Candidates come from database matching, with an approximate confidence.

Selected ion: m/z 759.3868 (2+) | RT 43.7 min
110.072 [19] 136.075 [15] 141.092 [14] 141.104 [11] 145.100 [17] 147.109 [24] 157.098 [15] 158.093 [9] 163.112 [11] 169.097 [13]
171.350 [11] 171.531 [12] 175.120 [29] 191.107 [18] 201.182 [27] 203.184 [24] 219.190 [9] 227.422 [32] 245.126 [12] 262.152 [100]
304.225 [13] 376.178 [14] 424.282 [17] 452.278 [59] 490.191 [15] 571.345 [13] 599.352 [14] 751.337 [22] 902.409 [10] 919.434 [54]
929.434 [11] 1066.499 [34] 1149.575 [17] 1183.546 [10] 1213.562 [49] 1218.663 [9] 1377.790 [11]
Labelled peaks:
175.120 → y1 +R
262.152 → y2 +S
751.337 → y6
376.178 → y6(2+)
919.434 → y8 +PA
1066.499 → y9 +F
452.278 → b1 +(+304.21)-F
599.352 → b2 +F
158.093 → y1-NH3
245.126 → y2-NH3
902.409 → y8-NH3
424.282 → a1
141.104 → int PA-CO
169.097 → int PA
136.075 → imm. Y
Top candidate: (+304.21)-FFPAPYNDSR (98%)
Molecular formula: C64[13C]7H100N17[15N]O19; Calculated monoisotopic mass: 1516.7617 Da; Explained intensity: 52%; Bond coverage: 5 of 9; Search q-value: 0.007; Taxon: Capra hircus; Stretches of unproven order: P3-A4, P5-D8

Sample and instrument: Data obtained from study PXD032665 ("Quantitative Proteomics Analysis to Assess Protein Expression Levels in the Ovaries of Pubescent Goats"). Sample organism: Capra hircus. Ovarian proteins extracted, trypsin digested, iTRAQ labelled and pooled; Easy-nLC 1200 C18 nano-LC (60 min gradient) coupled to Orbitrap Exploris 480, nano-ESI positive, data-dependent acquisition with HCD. The sample: strain: Anhui white goat; material: ovary; itraq mix: prepubertal and pubertal ovaries. The protein sample was treated with trypsin for digestion.